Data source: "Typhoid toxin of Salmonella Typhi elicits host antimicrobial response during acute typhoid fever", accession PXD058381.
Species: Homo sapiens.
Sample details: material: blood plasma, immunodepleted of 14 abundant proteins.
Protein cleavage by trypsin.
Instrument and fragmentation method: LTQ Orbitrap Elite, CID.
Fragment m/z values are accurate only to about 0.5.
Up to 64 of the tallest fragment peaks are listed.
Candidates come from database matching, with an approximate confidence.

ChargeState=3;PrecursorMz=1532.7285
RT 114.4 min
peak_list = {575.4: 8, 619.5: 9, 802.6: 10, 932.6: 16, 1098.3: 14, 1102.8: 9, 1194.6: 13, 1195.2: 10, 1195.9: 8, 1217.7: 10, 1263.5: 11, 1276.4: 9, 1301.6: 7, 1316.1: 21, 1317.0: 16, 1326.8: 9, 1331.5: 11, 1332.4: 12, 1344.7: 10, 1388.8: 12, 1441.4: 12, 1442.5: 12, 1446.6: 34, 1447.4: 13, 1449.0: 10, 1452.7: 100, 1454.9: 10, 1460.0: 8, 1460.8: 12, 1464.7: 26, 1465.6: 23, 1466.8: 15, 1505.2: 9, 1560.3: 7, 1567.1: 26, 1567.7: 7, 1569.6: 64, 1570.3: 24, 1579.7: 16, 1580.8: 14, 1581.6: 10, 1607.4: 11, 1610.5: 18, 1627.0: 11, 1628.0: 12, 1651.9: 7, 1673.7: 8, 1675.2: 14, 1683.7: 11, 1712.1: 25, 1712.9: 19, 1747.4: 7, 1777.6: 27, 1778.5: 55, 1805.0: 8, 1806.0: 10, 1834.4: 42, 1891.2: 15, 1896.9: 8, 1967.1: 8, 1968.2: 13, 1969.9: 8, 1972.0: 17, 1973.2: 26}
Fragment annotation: y(5) = 619.5 | y(10) = 1263.5 | y(12) = 1464.7 | y(13) = 1579.7 | y(15) = 1806.0 | y(20)^2 = 1194.6 | y(22)^2 = 1316.1 | y(24)^2 = 1454.9 | y(25)^2 = 1505.2 | y(27)^2 = 1569.6 | y(28)^2 = 1627.0 | y(29)^2 = 1683.7 | y(30)^2 = 1712.1 | y(31)^2 = 1777.6 | y(34)^2 = 1972.0 | b(12) = 1344.7 | b(13) = 1460.0 | b(18) = 1967.1 | b(26)^2 = 1452.7 | b(28)^2 = 1567.1 | b(29)^2 = 1610.5 | y(27)-H2O^2 = 1560.3 | b(12)-H2O or b(35)^3 = 1326.8 | y(12) 13C = 1465.6 | y(13) 13C = 1580.8
Top hit: LEPGKEYLIMGLDGATYDLEGHPQYLLDSNSWIEEMPSER
Probability: 0.90
Molecular formula: C204H307N49O68S2; Calculated monoisotopic mass: 4595.1512 Da; Intensity explained: 48%; Bonds covered: 17 of 39; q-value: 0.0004; Neutral mass: 4595.164 Da